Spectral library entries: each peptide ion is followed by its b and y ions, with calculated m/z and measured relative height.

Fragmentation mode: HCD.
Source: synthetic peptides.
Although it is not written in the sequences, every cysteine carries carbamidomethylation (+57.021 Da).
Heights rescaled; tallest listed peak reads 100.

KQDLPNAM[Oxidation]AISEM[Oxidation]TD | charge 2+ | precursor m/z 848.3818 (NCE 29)
134.045 4 y1+
235.092 50 y2+
257.161 11 b2+
372.188 19 b3+
382.128 70 y3+
384.206 4 b7++
457.724 16 b8++
485.272 100 b4+
493.242 26 b9++
511.170 9 y4+
549.784 10 b10++
582.325 4 b5+
593.300 9 b11++
598.202 32 y5+
657.822 7 b12++
696.367 15 b6+
711.287 9 y6+
731.339 8 b13++
767.405 22 b7+
781.863 2 b14++
782.324 9 y7+
914.440 27 b8+
929.359 4 y8+
985.477 41 b9+
1000.396 2 y9+
1098.561 89 b10+
1185.593 17 b11+
1211.492 21 y11+
1314.636 20 b12+
1461.671 2 b13+

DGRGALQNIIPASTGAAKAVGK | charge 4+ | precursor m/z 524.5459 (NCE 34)
147.113 44 y1+
173.056 2 b2+
204.134 12 y2+
268.164 4 y9+++
303.203 3 y3+
349.683 7 b7++
353.205 13 y12+++
374.240 5 y4+
406.704 19 b8++
445.259 9 y10++
457.215 8 b5+
463.246 13 b9++
480.777 8 y11++
502.335 3 y5+
509.295 6 y16+++
529.304 100 y12++
570.299 19 b6+
573.372 4 y6+
585.846 27 y13++
644.409 3 y7+
650.357 4 b21+++
698.358 18 b7+
701.430 15 y8+
763.438 6 y16++
802.478 8 y9+
812.401 44 b8+
889.510 13 y10+
925.485 18 b9+
960.547 9 y11+
1038.569 2 b10+
1057.600 7 y12+

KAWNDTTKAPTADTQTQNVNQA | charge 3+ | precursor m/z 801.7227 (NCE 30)
200.139 16 b2+
218.114 45 y2+
332.156 55 y3+
386.219 12 b3+
500.262 16 b4+
508.762 23 b9++
607.812 12 b11++
615.289 26 b5+
643.330 26 b12++
700.844 58 b13++
751.368 24 b14++
774.374 14 y7+
793.892 28 y15++
815.397 57 b15++
817.384 34 b7+
844.416 14 y16++
865.921 36 b16++
929.950 51 b17++
945.479 36 b8+
986.972 100 b18++
1016.516 47 b9+
1036.506 64 b19++
1093.527 29 b20++

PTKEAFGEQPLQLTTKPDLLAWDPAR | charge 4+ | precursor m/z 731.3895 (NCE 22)
175.119 1 y1+
199.108 1 b2+
322.661 1 y5++
327.203 1 b3+
337.679 1 b6++
343.209 3 y3+
358.180 1 y6++
414.722 1 y7++
430.711 1 b8++
456.245 1 b4+
458.236 2 y4+
494.740 4 b9++
527.282 1 b5+
543.267 1 b10++
575.649 1 y15+++
577.304 1 y10++
599.809 3 b11++
641.351 1 y11++
644.315 5 y5+
645.695 6 y17+++
661.346 1 b18+++
663.838 2 b12++
674.351 1 b6+
688.381 1 y18+++
691.875 1 y12++
699.041 1 b19+++
715.352 3 y6+
720.380 2 b13++
731.395 100 y19+++
736.735 2 b20+++
742.399 3 y13++
750.402 1 y20+++
760.414 3 b21+++
770.904 1 b14++
798.941 3 y14++
821.428 1 b15++
822.441 1 b22+++
823.104 1 y22+++
828.436 1 y7+
860.415 1 b8+
860.783 2 b23+++
862.970 4 y15++
885.475 1 b16++
908.817 1 y24+++
919.512 1 y16++
942.499 1 y25+++
968.039 3 y17++
988.473 2 b9+
1048.057 1 b19++
1104.599 1 b20++
1140.118 1 b21++
1153.600 1 y10+

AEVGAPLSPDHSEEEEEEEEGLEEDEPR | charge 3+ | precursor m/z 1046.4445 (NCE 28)
175.119 8 y1+
201.087 54 b2+
272.172 40 y2+
300.155 18 b3+
357.177 26 b4+
401.214 22 y3+
428.214 40 b5+
516.241 14 y4+
638.351 8 b7+
645.284 29 y5+
725.383 5 b8+
774.326 53 y6+
839.366 8 b16++
887.411 18 y7+
903.887 9 b17++
944.432 76 y8+
968.408 10 b18++
1032.929 7 b19++
1073.475 36 y9+
1125.961 8 b21++
1202.517 29 y10+
1206.975 9 y20++
1250.491 23 y21++
1331.560 16 y11+
1355.560 100 y23++
1391.078 9 y24++
1419.639 20 b14+
1460.602 10 y12+
1469.123 8 y26++

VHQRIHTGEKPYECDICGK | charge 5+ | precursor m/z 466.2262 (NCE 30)
147.113 26 y1+
182.586 6 y3++
204.134 30 y2+
237.135 21 b2+
364.165 100 y3+
386.222 13 b6++
436.746 4 b7++
477.249 16 y4+
521.294 4 b4+
525.939 15 b13+++
529.778 11 b9++
579.283 13 b14+++
592.276 7 y5+
593.826 5 b10++
617.625 50 b15+++
655.320 5 b16+++
723.884 4 b12++
788.405 4 b13++

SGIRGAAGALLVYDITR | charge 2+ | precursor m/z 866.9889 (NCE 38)
175.119 69 y1+
258.145 5 b3+
276.167 13 y2+
389.251 100 y3+
414.246 27 b4+
427.746 12 b10++
504.278 12 y4+
542.305 4 b6+
667.341 15 y5+
741.400 17 b9+
766.409 13 y6+
854.484 40 b10+
879.493 9 y7+
967.568 31 b11+
992.578 16 y8+
1063.615 6 y9+
1066.637 14 b12+
1120.636 20 y10+
1191.673 26 y11+
1319.732 44 y13+
1344.727 71 b14+

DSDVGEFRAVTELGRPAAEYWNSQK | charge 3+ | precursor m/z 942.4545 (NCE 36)
147.113 100 y1+
203.066 15 b2+
275.171 35 y2+
318.093 70 b3+
362.203 92 y3+
417.162 8 b4+
474.183 7 b5+
476.246 33 y4+
597.283 4 y10++
603.226 5 b6+
662.326 16 y5+
760.386 22 y13++
816.902 49 b15++
825.389 18 y6+
875.431 10 y15++
900.947 8 b17++
906.395 8 b8+
924.966 5 y16++
936.466 29 b18++
954.432 5 y7+
960.484 5 y17++
977.432 5 b9+
1000.987 95 b19++
1076.501 6 b10+
1082.519 80 b20++
1175.559 45 b21++
1177.548 4 b11+
1193.559 16 y10+
1205.101 8 y21++
1232.580 33 b22++
1276.096 16 b23++
1306.591 12 b12+
1340.125 8 b24++

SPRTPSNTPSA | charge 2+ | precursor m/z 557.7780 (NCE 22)
177.087 1 y2+
185.092 5 b2+
274.140 91 y3+
341.193 2 b3+
370.688 1 b7++
375.187 7 y4+
421.212 7 b8++
442.241 4 b4+
469.738 8 b9++
489.230 1 y5+
513.254 19 b10++
514.262 1 y10++
626.326 2 b6+
673.315 4 y7+
740.369 10 b7+
774.363 1 y8+
841.416 100 b8+
930.464 1 y9+

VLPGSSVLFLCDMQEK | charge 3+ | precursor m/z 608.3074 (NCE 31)
147.113 38 y1+
213.160 45 b2+
276.155 13 y2+
404.214 13 y3+
535.254 23 y4+
541.298 20 b6+
650.281 29 y5+
805.881 23 y14++
810.312 100 y6+
923.396 47 y7+
1070.464 38 y8+
1183.549 22 y9+

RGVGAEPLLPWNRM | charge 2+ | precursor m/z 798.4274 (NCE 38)
306.159 9 y2+
334.180 13 b7++
420.202 8 y3+
441.257 11 b5+
570.299 76 b6+
703.334 50 y5+
723.902 25 b13++
780.436 50 b8+
816.419 11 y6+
893.520 100 b9+
1026.555 86 y8+
1155.598 9 y9+
1176.652 8 b11+
1283.656 12 y11+
1382.725 10 y12+
1439.746 17 y13+

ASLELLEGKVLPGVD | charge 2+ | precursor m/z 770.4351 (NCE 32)
134.045 1 y1+
159.076 2 b2+
233.113 10 y2+
272.160 7 b3+
290.135 4 y3+
387.187 100 y4+
401.203 20 b4+
471.269 1 b9++
500.271 12 y5+
514.287 14 b5+
520.803 1 b10++
627.371 7 b6+
727.435 2 y7+
756.414 5 b7+
784.456 10 y8+
813.435 2 b8+
913.499 8 y9+
941.530 3 b9+
1026.583 7 y10+
1040.599 15 b10+
1139.667 3 y11+
1153.683 15 b11+
1268.710 1 y12+
1307.757 3 b13+